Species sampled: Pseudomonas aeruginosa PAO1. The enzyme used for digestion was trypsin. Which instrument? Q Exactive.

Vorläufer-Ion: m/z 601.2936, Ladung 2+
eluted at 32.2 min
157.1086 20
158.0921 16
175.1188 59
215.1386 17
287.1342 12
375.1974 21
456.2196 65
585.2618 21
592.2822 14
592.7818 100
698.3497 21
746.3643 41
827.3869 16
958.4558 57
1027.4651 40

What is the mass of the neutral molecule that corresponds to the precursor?
With 1.00728 as the proton mass, (m/z − 1.00728) × 2 = 1200.573 Da.

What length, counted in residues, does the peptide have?
10 residues.

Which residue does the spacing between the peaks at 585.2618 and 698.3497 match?
The interval measures 113.0879 and matches leucine or isoleucine (L/I), residue mass 113.0841.

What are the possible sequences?
RSPDEIEAER 99%

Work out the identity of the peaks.
157.1086,y1-18
158.0921,y1-17
175.1188,y1
287.1342,y2-17
375.1974,y3
456.2196,b4
585.2618,b5
592.2822,prec-18^2
592.7818,prec-17^2
698.3497,b6
746.3643,y6
827.3869,b7
958.4558,y8
1027.4651,b9

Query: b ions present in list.
b4, b5, b6, b7 and b9.

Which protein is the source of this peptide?
Translation initiation factor IF-2 (infB, Q9HV55), residues 95 to 104.

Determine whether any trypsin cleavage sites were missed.
Cleavage was missed after R1, for a total of 1.